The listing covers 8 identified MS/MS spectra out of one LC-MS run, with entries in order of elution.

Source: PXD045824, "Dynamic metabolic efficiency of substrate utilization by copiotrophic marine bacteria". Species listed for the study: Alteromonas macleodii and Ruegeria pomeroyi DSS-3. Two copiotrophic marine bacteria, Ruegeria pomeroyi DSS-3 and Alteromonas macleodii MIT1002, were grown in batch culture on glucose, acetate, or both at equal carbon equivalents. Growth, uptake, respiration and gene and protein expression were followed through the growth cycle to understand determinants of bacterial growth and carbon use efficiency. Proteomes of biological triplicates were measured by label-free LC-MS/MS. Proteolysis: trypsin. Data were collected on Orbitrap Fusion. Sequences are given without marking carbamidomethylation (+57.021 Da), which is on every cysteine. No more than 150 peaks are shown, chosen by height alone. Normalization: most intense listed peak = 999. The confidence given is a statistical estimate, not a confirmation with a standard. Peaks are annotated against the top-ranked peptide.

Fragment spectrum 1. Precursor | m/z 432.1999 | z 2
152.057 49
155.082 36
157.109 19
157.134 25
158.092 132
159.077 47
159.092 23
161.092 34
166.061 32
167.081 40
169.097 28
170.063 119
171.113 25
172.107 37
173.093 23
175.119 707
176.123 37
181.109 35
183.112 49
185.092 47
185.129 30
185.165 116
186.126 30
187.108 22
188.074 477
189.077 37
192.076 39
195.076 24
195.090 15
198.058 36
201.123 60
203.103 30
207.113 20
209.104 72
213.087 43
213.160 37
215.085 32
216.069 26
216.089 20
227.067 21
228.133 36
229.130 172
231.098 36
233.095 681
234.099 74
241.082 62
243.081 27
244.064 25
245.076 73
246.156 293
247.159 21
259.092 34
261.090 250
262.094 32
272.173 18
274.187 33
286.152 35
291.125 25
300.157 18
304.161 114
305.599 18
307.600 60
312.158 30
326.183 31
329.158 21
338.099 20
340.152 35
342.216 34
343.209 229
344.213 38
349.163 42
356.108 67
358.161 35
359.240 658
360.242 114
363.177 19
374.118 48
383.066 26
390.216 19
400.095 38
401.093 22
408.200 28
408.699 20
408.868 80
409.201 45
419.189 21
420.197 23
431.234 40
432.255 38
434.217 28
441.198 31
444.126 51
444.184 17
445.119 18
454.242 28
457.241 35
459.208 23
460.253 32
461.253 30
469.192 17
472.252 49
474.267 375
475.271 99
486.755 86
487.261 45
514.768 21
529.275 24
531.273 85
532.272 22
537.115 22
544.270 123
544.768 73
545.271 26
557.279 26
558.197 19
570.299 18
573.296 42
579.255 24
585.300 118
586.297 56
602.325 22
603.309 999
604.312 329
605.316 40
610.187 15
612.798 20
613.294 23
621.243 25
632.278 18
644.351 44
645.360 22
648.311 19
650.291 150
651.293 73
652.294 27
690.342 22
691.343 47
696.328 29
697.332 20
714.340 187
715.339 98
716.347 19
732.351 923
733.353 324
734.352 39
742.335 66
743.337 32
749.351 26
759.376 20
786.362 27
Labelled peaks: 157.109: y1-H2O, 157.134: internal IA-CO, 158.092: y1-NH3, 175.119: y1, 176.123: y1 13C, 185.129: internal IA, 227.067: internal ED-H2O, 229.130: y2-NH3, 231.098: internal EE-CO, 233.095: a2, 234.099: a2 13C, 241.082: internal EE-H2O, 243.081: b2-H2O, 245.076: internal ED, 246.156: y2, 247.159: y2 13C, 259.092: internal EE, 261.090: b2, 262.094: b2 13C, 300.157: internal DIA, 340.152: internal EDI-H2O, 342.216: y3-NH3, 356.108: internal EED-H2O, 358.161: internal EDI, 359.240: y3, 360.242: y3 13C, 374.118: internal EED, 457.241: y4-NH3, 474.267: y4, 475.271: y4 13C, 585.300: y5-H2O, 603.309: y5, 604.312: y5 13C, 605.316: y5 13C2, 714.340: y6-H2O, 715.339: y6-H2O 13C, 716.347: y6-H2O 13C2, 732.351: y6, 733.353: y6 13C, 734.352: y6 13C2
Best candidate: MEEDIAR
Match confidence: high
Mass error: -0.3 ppm | Share of listed intensity explained: 61% | Taxon: Ruegeria pomeroyi

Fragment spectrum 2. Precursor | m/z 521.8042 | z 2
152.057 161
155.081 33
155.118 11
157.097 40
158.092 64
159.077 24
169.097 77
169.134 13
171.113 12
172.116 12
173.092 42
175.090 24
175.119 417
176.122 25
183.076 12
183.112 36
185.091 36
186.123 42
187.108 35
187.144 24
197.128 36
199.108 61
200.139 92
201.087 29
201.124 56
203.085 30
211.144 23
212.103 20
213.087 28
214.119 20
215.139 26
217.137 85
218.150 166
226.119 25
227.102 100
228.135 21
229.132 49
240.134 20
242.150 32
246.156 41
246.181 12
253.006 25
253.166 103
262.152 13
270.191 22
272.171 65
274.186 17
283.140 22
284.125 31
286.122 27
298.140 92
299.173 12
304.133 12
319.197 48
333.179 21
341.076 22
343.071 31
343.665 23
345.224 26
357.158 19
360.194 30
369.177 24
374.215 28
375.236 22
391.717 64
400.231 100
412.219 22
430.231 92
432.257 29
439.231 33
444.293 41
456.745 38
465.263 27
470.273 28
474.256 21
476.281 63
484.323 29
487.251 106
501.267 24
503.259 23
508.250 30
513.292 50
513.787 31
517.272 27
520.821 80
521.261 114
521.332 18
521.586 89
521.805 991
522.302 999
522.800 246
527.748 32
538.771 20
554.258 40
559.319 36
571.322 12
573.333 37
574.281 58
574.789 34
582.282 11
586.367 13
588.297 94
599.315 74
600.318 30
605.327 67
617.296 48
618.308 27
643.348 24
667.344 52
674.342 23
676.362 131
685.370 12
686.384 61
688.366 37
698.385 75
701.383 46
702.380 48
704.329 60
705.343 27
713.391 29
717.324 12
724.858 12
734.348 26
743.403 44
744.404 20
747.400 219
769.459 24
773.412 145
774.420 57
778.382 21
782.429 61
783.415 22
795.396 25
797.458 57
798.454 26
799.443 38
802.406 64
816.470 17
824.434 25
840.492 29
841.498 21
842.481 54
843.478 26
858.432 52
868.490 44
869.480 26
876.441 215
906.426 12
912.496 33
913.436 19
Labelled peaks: 158.092: y1-NH3, 175.119: y1, 176.122: y1 13C, 229.132: y2-NH3, 246.156: y2, 253.166: b2-NH3, 270.191: b2, 345.224: y3, 444.293: y4, 456.745: y8-NH3++, 465.263: y8++, 470.273: b4, 513.292: parent-NH3++, 521.805: parent++, 522.302: parent++ 13C, 522.800: parent++ 13C2, 571.322: a5, 573.333: y5, 582.282: b5-NH3, 599.315: b5, 600.318: b5 13C, 698.385: b6, 702.380: y6, 769.459: a7, 773.412: y7, 774.420: y7 13C, 797.458: b7, 798.454: b7 13C, 840.492: a8, 841.498: a8 13C, 868.490: b8, 912.496: y8-NH3
Best candidate: LRAEEVVAR
Match confidence: high
Mass error: +0.7 ppm | Share of listed intensity explained: 43% | Taxon: Ruegeria pomeroyi
Another precursor seems to contribute: APEAAETLSR (2+), giving 169.097: b2, 262.152: y2, 298.140: b3, 369.177: b4, 375.236: y3, 476.281: y4, 605.327: y5, 676.362: y6, 747.400: y7, 876.441: y8

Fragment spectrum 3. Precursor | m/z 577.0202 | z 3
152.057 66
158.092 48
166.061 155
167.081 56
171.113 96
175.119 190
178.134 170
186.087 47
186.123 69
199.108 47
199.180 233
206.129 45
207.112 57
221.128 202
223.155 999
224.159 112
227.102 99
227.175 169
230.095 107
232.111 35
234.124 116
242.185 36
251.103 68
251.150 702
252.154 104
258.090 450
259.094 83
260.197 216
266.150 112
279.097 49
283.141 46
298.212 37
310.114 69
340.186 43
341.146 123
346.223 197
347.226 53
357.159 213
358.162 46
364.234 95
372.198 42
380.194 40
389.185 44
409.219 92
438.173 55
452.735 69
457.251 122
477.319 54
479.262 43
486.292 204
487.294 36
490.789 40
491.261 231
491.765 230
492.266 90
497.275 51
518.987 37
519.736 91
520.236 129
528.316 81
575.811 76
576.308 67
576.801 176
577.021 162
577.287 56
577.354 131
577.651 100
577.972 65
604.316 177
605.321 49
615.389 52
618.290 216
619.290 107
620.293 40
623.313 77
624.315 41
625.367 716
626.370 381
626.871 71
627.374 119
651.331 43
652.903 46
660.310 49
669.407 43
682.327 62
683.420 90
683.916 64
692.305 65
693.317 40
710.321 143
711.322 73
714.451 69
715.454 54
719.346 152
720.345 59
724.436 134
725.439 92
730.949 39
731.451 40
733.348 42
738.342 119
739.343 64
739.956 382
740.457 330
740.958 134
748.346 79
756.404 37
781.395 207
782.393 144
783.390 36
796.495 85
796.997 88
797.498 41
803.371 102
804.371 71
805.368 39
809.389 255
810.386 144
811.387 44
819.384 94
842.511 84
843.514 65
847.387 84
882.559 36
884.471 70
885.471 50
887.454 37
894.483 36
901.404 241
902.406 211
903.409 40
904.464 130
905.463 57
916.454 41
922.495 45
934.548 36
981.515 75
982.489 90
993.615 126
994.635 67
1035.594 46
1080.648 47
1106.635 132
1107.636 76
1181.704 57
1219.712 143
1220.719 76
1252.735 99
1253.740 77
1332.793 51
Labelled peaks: 223.155: a2, 224.159: a2 13C, 242.185: y2-H2O, 251.150: b2, 252.154: b2 13C, 260.197: y2, 298.212: internal LIA, 340.186: internal PEI, 346.223: b3-H2O, 347.226: b3-H2O 13C, 364.234: b3, 372.198: internal TGGR, 477.319: b4, 486.292: y4, 487.294: y4 13C, 577.021: parent+++, 577.354: parent+++ 13C, 683.420: y13++, 683.916: y13++ 13C, 730.949: y14-H2O++, 731.451: y14-H2O++ 13C, 739.956: y14++, 740.457: y14++ 13C, 740.958: y14++ 13C2, 796.495: y15++, 796.997: y15++ 13C, 797.498: y15++ 13C2, 1080.648: y10, 1181.704: y11, 1252.735: y12, 1253.740: y12 13C
Best candidate: HILIATGGRPVKPEIK
Match confidence: high
Mass error: -1.3 ppm | Share of listed intensity explained: 28% | Taxon: Ruegeria pomeroyi
Another precursor seems to contribute: AVPCVPPGQVK (2+), giving 171.113: b2, 528.316: y5, 624.315: b6, 625.367: y6, 724.436: y7, 884.471: y8, 981.515: y9

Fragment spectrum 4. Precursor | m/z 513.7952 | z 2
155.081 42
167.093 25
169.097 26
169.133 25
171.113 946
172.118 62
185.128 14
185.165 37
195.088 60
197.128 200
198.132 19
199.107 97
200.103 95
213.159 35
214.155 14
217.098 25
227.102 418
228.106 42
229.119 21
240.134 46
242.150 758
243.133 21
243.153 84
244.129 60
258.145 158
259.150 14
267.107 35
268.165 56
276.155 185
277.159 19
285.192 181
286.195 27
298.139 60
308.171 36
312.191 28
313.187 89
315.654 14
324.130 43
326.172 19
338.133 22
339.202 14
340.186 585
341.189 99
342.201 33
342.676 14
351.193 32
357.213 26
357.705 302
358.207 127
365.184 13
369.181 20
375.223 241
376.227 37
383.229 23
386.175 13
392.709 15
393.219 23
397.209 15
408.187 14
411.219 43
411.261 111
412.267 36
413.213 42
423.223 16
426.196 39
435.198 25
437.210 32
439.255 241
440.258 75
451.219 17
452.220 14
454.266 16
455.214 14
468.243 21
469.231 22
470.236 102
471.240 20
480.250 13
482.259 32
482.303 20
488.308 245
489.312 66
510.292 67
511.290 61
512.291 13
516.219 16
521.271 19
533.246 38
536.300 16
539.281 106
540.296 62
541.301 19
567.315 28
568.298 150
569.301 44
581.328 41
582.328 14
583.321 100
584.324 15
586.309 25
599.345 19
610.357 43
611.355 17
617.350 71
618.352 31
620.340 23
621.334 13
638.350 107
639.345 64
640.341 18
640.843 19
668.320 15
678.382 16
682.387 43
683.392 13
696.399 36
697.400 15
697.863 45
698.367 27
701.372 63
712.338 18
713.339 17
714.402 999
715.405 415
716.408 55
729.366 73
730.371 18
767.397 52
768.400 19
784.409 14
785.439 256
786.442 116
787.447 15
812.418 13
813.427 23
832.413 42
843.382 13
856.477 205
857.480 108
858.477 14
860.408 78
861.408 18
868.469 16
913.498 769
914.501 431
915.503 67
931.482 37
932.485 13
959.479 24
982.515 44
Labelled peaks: 169.097: internal AP, 171.113: b2, 172.118: b2 13C, 185.165: internal LV-CO, 199.107: internal PE-CO, 200.103: internal GAA, 213.159: internal LV, 214.155: a3, 227.102: internal PE, 228.106: internal PE 13C, 229.119: internal VE, 240.134: internal AAP, 242.150: b3, 243.133: internal EL, 243.153: b3 13C, 258.145: y2-H2O, 259.150: y2-H2O 13C, 276.155: y2, 277.159: y2 13C, 285.192: a4, 286.195: a4 13C, 298.139: internal APE, 313.187: b4, 340.186: internal PEL, 341.189: internal PEL 13C, 342.201: internal ELV, 357.213: y3-H2O, 357.705: y6++, 358.207: y6++ 13C, 375.223: y3, 376.227: y3 13C, 439.255: internal PELV, 440.258: internal PELV 13C, 488.308: y4, 489.312: y4 13C, 511.290: a6, 512.291: a6 13C, 521.271: b6-H2O, 539.281: b6, 568.298: internal PELVE, 569.301: internal PELVE 13C, 599.345: y5-H2O, 617.350: y5, 618.352: y5 13C, 714.402: y6, 715.405: y6 13C, 716.408: y6 13C2, 785.439: y7, 786.442: y7 13C, 787.447: y7 13C2, 856.477: y8, 857.480: y8 13C, 858.477: y8 13C2, 913.498: y9, 914.501: y9 13C, 915.503: y9 13C2
Best candidate: IGAAPELVEK
Match confidence: high
Mass error: +0.1 ppm | Share of listed intensity explained: 75% | Taxon: Ruegeria pomeroyi
Another precursor seems to contribute: FNDRPVMVIGHEK (3+), giving 413.213: y3, 470.236: y4, 533.246: b4, 583.321: y5, 682.387: y6, 729.366: b6, 813.427: y7, 860.408: b7, 959.479: b8

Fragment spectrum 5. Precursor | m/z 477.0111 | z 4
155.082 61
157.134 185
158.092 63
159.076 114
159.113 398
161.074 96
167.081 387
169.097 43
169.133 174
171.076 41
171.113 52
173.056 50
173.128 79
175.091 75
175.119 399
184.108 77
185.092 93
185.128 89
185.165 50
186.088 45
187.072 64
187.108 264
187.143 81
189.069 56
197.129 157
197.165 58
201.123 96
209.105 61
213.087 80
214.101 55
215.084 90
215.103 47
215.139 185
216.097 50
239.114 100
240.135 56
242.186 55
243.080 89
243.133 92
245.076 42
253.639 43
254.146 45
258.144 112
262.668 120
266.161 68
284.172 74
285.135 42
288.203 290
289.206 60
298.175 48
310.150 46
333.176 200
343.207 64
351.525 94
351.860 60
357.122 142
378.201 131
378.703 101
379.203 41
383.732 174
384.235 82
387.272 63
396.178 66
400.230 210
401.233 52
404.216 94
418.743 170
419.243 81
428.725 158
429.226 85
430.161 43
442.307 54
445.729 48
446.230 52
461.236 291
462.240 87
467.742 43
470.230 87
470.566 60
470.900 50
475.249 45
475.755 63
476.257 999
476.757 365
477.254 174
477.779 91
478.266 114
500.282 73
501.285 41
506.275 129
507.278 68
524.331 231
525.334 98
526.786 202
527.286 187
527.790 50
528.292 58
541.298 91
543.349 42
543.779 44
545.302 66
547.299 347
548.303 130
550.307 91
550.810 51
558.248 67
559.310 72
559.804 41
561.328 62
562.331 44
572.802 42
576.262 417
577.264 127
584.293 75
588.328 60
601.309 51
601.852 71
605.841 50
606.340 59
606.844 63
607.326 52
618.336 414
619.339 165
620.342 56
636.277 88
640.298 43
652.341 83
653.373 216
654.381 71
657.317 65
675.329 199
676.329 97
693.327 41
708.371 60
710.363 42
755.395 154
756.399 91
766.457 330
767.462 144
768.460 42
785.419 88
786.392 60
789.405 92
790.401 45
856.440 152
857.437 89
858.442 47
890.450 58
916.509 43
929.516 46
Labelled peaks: 242.186: b2, 258.144: y2-H2O, 333.176: y3, 404.216: y4, 442.307: b4, 461.236: y5, 462.240: y5 13C, 543.349: b5, 550.307: b10-H2O++, 550.810: b10-H2O++ 13C, 558.248: y6-H2O, 559.310: b10++, 576.262: y6, 577.264: y6 13C, 606.844: b11-H2O++, 657.317: y7-H2O, 675.329: y7, 676.329: y7 13C
Best candidate: KISITKDETTIVDGAGEK
Match confidence: fairly high
Mass error: +2.7 ppm | Share of listed intensity explained: 13% | Taxon: Ruegeria pomeroyi
Another precursor seems to contribute: QMDPVTHAFGPAR (3+), giving 175.119: y1, 343.207: y3, 400.230: y4, 547.299: y5, 618.336: y6, 755.395: y7, 856.440: y8

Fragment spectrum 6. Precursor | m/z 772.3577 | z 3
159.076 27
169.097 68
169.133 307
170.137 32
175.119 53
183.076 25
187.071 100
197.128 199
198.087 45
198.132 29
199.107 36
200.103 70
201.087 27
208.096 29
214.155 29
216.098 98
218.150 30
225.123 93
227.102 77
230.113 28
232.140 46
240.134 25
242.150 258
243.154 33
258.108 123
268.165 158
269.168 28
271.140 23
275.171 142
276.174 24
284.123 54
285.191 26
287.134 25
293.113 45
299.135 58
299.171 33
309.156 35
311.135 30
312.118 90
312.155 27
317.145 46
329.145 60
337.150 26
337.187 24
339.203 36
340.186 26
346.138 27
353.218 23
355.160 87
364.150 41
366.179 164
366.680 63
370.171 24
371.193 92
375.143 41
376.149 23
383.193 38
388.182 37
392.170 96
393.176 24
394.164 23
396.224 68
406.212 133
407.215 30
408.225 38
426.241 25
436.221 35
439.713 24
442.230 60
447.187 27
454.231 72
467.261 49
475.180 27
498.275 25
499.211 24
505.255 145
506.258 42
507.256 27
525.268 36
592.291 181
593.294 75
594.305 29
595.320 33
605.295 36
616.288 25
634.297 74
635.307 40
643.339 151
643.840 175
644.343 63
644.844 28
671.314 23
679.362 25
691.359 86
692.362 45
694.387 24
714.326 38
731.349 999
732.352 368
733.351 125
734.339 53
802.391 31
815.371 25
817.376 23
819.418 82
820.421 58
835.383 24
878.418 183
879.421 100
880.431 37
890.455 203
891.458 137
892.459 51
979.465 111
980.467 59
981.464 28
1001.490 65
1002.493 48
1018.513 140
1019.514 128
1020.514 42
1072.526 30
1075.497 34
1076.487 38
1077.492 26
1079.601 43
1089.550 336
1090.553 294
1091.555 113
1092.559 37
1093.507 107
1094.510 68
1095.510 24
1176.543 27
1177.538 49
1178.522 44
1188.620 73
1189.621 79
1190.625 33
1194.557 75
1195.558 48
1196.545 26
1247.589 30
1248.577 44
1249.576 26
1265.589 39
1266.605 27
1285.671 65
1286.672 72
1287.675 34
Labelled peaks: 175.119: y1, 214.155: a2, 225.123: b2-NH3, 232.140: y2, 242.150: b2, 243.154: b2 13C, 287.134: internal SQA, 299.135: internal TSQ-H2O, 311.135: internal QEA-H2O, 317.145: internal TSQ, 329.145: internal QEA, 340.186: internal PEI, 346.138: internal EAY-H2O, 364.150: internal EAY, 366.179: y6++, 366.680: y6++ 13C, 371.193: b3, 375.143: y3-NH3, 376.149: internal YET-H2O, 388.182: internal TSQA, 392.170: y3, 393.176: y3 13C, 394.164: internal YET, 439.713: y7++, 442.230: b4, 505.255: y4, 506.258: y4 13C, 605.295: b5, 616.288: y5-H2O, 634.297: y5, 714.326: y6-NH3, 731.349: y6, 732.352: y6 13C, 733.351: y6 13C2, 734.339: b6, 817.376: b7-H2O, 835.383: b7, 878.418: y7, 879.421: y7 13C, 880.431: y7 13C2, 979.465: y8, 980.467: y8 13C, 981.464: y8 13C2, 1075.497: y9-H2O, 1076.487: y9-NH3, 1077.492: y9-NH3 13C, 1093.507: y9, 1094.510: y9 13C, 1095.510: y9 13C2, 1176.543: y10-H2O, 1177.538: y10-NH3, 1194.557: y10, 1195.558: y10 13C, 1247.589: y11-H2O, 1248.577: y11-NH3, 1249.576: y11-NH3 13C, 1265.589: y11
Best candidate: LQEAYETSQATNTFPEICGR
Match confidence: high
Mass error: -1.0 ppm | Share of listed intensity explained: 42% | Taxon: Ruegeria pomeroyi
Another precursor seems to contribute: ADAPVAQAQVWMGAK (2+), giving 187.071: b2, 218.150: y2, 258.108: b3, 275.171: y3, 355.160: b4, 406.212: y4, 454.231: b5, 525.268: b6, 592.291: y5, 691.359: y6, 819.418: y7, 890.455: y8, 1018.513: y9, 1089.550: y10, 1188.620: y11, 1285.671: y12

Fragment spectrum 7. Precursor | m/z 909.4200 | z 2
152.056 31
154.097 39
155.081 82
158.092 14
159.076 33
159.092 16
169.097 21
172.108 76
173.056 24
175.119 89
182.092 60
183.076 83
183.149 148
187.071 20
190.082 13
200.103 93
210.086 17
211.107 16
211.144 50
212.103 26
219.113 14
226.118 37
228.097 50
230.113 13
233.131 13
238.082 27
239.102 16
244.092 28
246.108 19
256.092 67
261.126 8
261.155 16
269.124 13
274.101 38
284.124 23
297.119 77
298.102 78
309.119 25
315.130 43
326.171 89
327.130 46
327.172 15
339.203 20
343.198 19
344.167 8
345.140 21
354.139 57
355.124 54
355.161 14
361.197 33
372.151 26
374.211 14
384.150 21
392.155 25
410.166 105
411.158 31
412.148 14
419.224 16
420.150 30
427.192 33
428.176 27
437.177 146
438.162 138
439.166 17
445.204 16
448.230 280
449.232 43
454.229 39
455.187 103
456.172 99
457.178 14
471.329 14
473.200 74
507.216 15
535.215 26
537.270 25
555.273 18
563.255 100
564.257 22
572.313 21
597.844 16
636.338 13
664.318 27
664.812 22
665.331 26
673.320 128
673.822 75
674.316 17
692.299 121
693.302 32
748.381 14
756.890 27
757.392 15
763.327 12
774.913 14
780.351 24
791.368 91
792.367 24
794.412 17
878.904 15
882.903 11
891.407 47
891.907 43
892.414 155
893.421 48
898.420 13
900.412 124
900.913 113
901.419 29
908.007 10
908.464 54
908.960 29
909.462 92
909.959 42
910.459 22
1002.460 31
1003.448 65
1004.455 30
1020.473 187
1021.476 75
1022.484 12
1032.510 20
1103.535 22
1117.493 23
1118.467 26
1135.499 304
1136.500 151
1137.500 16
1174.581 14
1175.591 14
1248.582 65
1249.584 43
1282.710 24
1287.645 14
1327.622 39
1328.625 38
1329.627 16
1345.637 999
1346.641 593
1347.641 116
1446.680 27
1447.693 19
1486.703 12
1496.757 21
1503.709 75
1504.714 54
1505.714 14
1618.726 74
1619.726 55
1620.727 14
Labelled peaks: 158.092: y1-NH3, 159.076: internal GT, 159.092: Imm-W, 172.108: a2, 173.056: internal DG, 175.119: y1, 182.092: b2-H2O, 183.076: b2-NH3, 183.149: internal PI-CO, 187.071: internal AD, 200.103: b2, 211.144: internal PI, 212.103: internal QT-H2O, 230.113: internal QT, 244.092: internal DQ, 256.092: internal DGT-H2O, 274.101: internal DGT, 297.119: b3-H2O, 298.102: b3-NH3, 315.130: b3, 326.171: internal PID, 327.130: internal DQT-H2O, 327.172: internal PID 13C, 344.167: y2-NH3, 345.140: internal DQT, 354.139: b4-H2O, 355.124: b4-NH3, 361.197: y2, 372.151: b4, 445.204: a5, 448.230: y3, 449.232: y3 13C, 454.229: internal PIDQ, 455.187: b5-H2O, 456.172: b5-NH3, 457.178: b5-NH3 13C, 473.200: b5, 555.273: internal PIDQT, 563.255: y4, 564.257: y4 13C, 664.318: y11-H2O++, 665.331: b7-H2O, 673.320: y11++, 673.822: y11++ 13C, 692.299: y5, 693.302: y5 13C, 780.351: b8-H2O, 791.368: y6, 792.367: y6 13C, 892.414: y7, 893.421: y7 13C, 900.412: parent-H2O++, 900.913: parent-H2O++ 13C, 901.419: parent-H2O++ 13C2, 1002.460: y8-H2O, 1003.448: y8-NH3, 1004.455: y8-NH3 13C, 1020.473: y8, 1021.476: y8 13C, 1022.484: y8 13C2, 1117.493: y9-H2O, 1118.467: y9-NH3, 1135.499: y9, 1136.500: y9 13C, 1137.500: y9 13C2, 1248.582: y10, 1249.584: y10 13C, 1327.622: y11-H2O, 1328.625: y11-H2O 13C, 1329.627: y11-H2O 13C2, 1345.637: y11, 1346.641: y11 13C, 1347.641: y11 13C2, 1446.680: y12, 1447.693: y12 13C, 1503.709: y13, 1504.714: y13 13C, 1505.714: y13 13C2, 1618.726: y14, 1619.726: y14 13C, 1620.727: y14 13C2
Best candidate: QADGTPIDQTVEDSWR
Match confidence: high
Mass error: +1.5 ppm | Share of listed intensity explained: 77% | Taxon: Ruegeria pomeroyi
Another precursor seems to contribute: AFSPQLAAHFSEISANK (2+), giving 219.113: b2, 261.155: y2, 419.224: y4, 748.381: y7, 1032.510: y9, 1174.581: y11

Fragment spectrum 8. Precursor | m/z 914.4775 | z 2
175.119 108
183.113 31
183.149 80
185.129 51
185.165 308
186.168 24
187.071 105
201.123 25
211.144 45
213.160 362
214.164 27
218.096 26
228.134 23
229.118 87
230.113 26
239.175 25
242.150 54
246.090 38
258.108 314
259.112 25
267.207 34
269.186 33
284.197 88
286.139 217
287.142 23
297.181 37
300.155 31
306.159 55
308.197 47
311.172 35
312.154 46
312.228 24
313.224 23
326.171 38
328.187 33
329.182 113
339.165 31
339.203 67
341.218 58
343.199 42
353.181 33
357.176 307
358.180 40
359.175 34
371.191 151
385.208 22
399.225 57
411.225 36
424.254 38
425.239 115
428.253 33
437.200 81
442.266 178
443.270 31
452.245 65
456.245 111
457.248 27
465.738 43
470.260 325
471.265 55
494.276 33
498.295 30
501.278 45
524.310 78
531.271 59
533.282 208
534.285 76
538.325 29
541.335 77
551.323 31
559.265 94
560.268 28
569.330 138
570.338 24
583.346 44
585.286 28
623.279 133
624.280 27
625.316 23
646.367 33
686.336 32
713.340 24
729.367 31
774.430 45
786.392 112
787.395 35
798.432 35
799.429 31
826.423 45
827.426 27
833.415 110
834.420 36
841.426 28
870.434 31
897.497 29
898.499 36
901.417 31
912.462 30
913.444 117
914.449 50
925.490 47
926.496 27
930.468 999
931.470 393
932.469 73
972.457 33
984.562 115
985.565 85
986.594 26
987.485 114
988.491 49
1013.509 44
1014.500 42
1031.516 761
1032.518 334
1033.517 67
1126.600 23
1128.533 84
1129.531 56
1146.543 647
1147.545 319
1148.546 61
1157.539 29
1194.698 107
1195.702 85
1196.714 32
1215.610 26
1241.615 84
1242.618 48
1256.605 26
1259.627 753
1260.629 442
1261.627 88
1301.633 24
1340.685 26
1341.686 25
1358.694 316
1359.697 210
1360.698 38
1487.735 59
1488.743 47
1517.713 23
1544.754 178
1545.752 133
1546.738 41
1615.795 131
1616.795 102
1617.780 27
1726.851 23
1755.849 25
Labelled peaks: 175.119: y1, 183.149: internal PI-CO, 185.129: internal LA, 185.165: a2, 186.168: a2 13C, 187.071: internal GE, 201.123: internal EV-CO, 211.144: internal PI, 213.160: b2, 214.164: b2 13C, 229.118: internal EV, 242.150: internal LAG, 258.108: internal AGE, 259.112: internal AGE 13C, 284.197: b3, 286.139: internal GEV, 287.142: internal GEV 13C, 306.159: y2, 308.197: internal PPI, 313.224: a4, 328.187: internal VLD, 341.218: b4, 357.176: internal AGEV, 358.180: internal AGEV 13C, 371.191: internal LAGE, 399.225: internal GEVL, 437.200: y3, 442.266: a5, 443.270: a5 13C, 452.245: b5-H2O, 470.260: b5, 471.265: b5 13C, 494.276: internal PPIW, 541.335: a6, 551.323: b6-H2O, 569.330: b6, 570.338: b6 13C, 623.279: y4, 624.280: y4 13C, 625.316: internal PPIWM, 833.415: y6, 834.420: y6 13C, 930.468: y7, 931.470: y7 13C, 932.469: y7 13C2, 1013.509: y8-H2O, 1031.516: y8, 1032.518: y8 13C, 1033.517: y8 13C2, 1128.533: y9-H2O, 1129.531: y9-H2O 13C, 1146.543: y9, 1147.545: y9 13C, 1148.546: y9 13C2, 1241.615: y10-H2O, 1242.618: y10-H2O 13C, 1259.627: y10, 1260.629: y10 13C, 1261.627: y10 13C2, 1340.685: y11-H2O, 1341.686: y11-H2O 13C, 1358.694: y11, 1359.697: y11 13C, 1360.698: y11 13C2, 1487.735: y12, 1488.743: y12 13C, 1544.754: y13, 1545.752: y13 13C, 1615.795: y14, 1616.795: y14 13C
Best candidate: VLAGEVLDTPPIWMMR
Match confidence: high
Mass error: -1.0 ppm | Share of listed intensity explained: 74% | Taxon: Ruegeria pomeroyi
Another precursor seems to contribute: RDGMVPGIVFGGDNEPLPIQIPFNR (3+), giving 533.282: y4, 559.265: b5, 646.367: y5, 713.340: b7, 774.430: y6, 826.423: b8, 925.490: b9, 984.562: y8, 1194.698: y10, 1301.633: b13